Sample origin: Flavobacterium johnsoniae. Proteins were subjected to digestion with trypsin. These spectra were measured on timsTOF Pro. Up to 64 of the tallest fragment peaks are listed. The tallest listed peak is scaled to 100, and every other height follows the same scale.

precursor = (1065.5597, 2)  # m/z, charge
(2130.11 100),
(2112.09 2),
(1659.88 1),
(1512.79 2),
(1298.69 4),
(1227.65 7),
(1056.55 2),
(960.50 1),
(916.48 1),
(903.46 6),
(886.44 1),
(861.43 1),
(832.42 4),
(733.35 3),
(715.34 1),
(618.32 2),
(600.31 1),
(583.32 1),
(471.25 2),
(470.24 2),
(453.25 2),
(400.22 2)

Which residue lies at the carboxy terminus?
K, lysine.

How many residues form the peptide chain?
A total of 20 residues.

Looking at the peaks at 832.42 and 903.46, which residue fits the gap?
The separation is 71.04, consistent with alanine (A) at residue mass 71.04.

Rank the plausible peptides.
GQITAFDVAPAVVMFLGEHK
Estimated probability: 99%
Alternatives: n/a

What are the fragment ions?
prec 2130.11, y11 1227.65, b9 903.46, y12 1298.69, b8 832.42, b7 733.35, b6 618.32, y4 470.24, b5-H2O 453.25, y14 1512.79, prec-H2O++ 1056.55, b5 471.25, b4 400.22, y8 960.50, b6-H2O 600.31, y17++ 916.48, y7 861.43, y15 1659.88, y5 583.32, b7-H2O 715.34, b9-NH3 886.44

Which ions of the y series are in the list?
y4, y5, y7, y8, y11, y12, y14, y15 and y17.

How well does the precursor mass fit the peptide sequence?
The computed m/z is 1065.5562; the error is therefore +3.2 ppm.